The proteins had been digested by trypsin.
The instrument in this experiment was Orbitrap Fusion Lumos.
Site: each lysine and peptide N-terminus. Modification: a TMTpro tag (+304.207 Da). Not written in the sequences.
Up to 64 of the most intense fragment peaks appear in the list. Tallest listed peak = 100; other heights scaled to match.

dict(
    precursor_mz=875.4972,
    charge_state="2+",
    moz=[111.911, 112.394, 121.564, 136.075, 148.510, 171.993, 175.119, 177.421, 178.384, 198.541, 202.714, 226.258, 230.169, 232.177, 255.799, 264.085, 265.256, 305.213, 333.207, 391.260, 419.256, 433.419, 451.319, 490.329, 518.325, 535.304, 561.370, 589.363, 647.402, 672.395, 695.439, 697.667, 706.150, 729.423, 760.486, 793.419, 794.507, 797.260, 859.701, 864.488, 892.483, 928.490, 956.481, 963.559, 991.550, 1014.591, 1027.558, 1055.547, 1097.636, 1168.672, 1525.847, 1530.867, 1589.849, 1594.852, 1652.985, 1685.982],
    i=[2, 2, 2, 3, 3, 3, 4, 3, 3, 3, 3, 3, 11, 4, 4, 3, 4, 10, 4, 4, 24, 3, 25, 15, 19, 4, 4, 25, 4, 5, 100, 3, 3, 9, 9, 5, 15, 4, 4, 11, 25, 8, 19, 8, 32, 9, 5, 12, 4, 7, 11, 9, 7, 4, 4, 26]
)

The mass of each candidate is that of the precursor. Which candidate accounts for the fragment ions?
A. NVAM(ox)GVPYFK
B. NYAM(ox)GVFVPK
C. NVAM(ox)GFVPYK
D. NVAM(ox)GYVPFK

D, NVAM(ox)GYVPFK.

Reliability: 99%
Peak labels:
mz,ion
451.319,y1 +K
695.439,y3 +PF
794.507,y4 +V
1014.591,y6 +GY
419.256,b1 +N
518.325,b2 +V
589.363,b3 +A
793.419,b5 +M(ox)G
956.481,b6 +Y
1055.547,b7 +V
1097.636,y7-CH4SO
1168.672,y8-CH4SO
672.395,b4-CH4SO
729.423,b5-CH4SO
892.483,b6-CH4SO
991.550,b7-CH4SO
391.260,a1
490.329,a2
561.370,a3
928.490,a6
1027.558,a7
136.075,Y immonium
305.213,tag ion